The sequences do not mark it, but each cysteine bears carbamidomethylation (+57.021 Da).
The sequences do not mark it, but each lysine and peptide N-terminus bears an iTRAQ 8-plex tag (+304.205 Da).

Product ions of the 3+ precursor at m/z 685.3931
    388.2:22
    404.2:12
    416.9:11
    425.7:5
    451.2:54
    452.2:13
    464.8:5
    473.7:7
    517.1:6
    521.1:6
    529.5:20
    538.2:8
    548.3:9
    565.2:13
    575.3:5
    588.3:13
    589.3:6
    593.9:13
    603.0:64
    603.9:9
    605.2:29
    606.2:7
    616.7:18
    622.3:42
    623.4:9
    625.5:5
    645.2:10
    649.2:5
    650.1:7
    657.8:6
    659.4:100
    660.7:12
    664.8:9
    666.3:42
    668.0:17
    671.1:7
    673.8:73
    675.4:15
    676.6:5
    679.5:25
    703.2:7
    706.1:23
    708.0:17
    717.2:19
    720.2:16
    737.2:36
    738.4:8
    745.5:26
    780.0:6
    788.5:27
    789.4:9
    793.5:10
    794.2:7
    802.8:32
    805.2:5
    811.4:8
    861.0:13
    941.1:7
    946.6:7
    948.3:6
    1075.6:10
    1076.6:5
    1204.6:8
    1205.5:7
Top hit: VIASIGTEELDGNK [99%]
Calculated mass: 2053.1517 Da | From protein: Importin subunit beta-4 (KAP123, P40069) | Position in protein: 105-118 | Species: Saccharomyces cerevisiae | Order not fixed by the main ion series: none
Marked peaks:
404.2,b1
425.7,y5++
451.2,y1
452.2,y1 M+1
464.8,b7-H2O++
473.7,b7++
517.1,b2
538.2,b8++
548.3,y2-NH3
565.2,y2
588.3,b3
589.3,b3 M+1
593.9,b9-H2O++
603.0,b9++
605.2,y8++
622.3,y3
623.4,y3 M+1
659.4,b10++
675.4,b4
676.6,b4 M+1
679.5,precursor-H2O+++
708.0,b11-H2O++
720.2,y4-NH3
737.2,y4
738.4,y4 M+1
745.5,b12++
788.5,b5
789.4,b5 M+1
793.5,b13-H2O++
802.8,b13++
946.6,b7
1075.6,b8
1076.6,b8 M+1
1204.6,b9
1205.5,b9 M+1

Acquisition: Taxon: Saccharomyces cerevisiae. Protease used: trypsin. Ion dissociation was performed by CID. Fragment masses are of low resolution, good to about 0.5 m/z.